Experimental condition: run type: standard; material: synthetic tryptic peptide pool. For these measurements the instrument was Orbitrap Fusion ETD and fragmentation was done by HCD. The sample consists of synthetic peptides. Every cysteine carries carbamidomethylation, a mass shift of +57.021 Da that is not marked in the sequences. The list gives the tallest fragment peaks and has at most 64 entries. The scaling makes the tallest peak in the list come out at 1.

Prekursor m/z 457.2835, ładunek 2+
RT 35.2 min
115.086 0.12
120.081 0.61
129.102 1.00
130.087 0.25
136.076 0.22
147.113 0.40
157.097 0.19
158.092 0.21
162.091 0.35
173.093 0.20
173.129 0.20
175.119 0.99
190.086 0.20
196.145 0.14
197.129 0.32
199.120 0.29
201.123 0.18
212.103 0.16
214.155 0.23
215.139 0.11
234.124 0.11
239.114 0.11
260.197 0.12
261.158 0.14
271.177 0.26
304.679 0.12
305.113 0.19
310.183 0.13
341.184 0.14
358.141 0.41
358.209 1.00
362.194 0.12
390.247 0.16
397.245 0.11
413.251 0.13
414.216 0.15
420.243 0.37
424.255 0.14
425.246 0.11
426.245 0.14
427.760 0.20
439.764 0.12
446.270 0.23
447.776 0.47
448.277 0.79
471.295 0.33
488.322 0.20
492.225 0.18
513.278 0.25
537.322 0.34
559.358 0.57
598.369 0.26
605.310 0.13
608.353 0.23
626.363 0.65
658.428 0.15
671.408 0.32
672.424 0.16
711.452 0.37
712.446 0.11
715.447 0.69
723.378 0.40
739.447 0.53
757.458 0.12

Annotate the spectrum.
175.119 y1 +R | 488.322 y4 +SIL | 559.358 y5 +A | 658.428 y6 +V | 715.447 y7 +G | 199.120 b1 +[+42.0106]-R | 426.245 b4 +GVA | 513.278 b5 +S | 626.363 b6 +I | 739.447 b7 +L | 158.092 y1-NH3 | 271.177 y2-NH3 | 471.295 y4-NH3 | 239.114 b2-NH3 | 608.353 b6-H2O | 304.679 b6-H2O++ | 598.369 a6 | 711.452 a7 | 448.277 parent-H2O++

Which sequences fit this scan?
1. [+42.0106]-RGVASILR (confidence 90%)

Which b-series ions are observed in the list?
b1, b4, b5, b6 and b7.

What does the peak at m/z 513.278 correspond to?
At m/z 513.278: b5, corresponding to the first 5 residues (RGVAS), charge 1+.